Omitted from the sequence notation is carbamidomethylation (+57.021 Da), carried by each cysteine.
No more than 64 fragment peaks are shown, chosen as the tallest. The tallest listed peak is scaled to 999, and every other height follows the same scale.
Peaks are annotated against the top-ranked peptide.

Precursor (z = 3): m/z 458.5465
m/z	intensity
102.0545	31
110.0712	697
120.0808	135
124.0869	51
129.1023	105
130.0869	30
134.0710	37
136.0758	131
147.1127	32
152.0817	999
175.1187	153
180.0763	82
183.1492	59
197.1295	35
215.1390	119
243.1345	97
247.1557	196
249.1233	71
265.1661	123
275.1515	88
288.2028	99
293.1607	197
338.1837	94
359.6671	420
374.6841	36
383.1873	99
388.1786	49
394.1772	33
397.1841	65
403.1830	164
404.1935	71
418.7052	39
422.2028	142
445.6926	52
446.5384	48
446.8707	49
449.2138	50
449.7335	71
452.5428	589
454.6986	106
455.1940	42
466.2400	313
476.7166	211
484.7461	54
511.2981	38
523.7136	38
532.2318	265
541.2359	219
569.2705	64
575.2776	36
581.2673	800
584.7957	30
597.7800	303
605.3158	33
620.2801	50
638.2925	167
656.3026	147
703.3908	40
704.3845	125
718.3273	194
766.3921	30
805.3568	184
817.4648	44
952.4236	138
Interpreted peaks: {"y1 +R": 175.1187, "y2 +Y": 338.1837, "y3 +Q": 466.2400, "y4 +D": 581.2673, "y5 +H": 718.3273, "y5 2+": 359.6671, "y6 +S": 805.3568, "y6 2+": 403.1830, "y7 +F": 952.4236, "y7 2+": 476.7166, "y8 2+ +E": 541.2359, "y9 2+ +L": 597.7800, "b1 +(ac)-H": 180.0763, "b2 +L": 293.1607, "b3 +E": 422.2028, "b4 +F": 569.2705, "b5 +S": 656.3026, "b6 2+ +H": 397.1841, "b7 2+ +D": 454.6986, "y3-NH3": 449.2138, "y6-H2O 2+": 394.1772, "y8-H2O 2+": 532.2318, "b2-H2O": 275.1515, "b3-H2O": 404.1935, "b5-H2O": 638.2925, "b6-H2O 2+": 388.1786, "b7-H2O 2+": 445.6926, "a1": 152.0817, "a2": 265.1661, "precursor-H2O 3+": 452.5428, "int. LE-CO": 215.1390, "int. LE": 243.1345, "imm. E": 102.0545, "imm. H": 110.0712, "imm. F": 120.0808, "imm. Y": 136.0758}
Best candidate: (ac)-HLEFSHDQYR (very high)
Mods: acetylation on the N-terminus
Monoisotopic mass: 1372.6160 Da
Explained intensity: 83%
Cleavages seen: 9 of 9
Protein: N-acetylneuraminate-9-phosphate synthase (NANS, Q9NR45)
Protein positions: 87-96
Measured neutral mass: 1372.618 Da

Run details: The material is from Homo sapiens. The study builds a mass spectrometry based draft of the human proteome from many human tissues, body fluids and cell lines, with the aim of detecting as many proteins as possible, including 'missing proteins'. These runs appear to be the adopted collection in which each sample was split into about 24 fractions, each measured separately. Proteolysis was carried out with trypsin. Fragmentation type: HCD.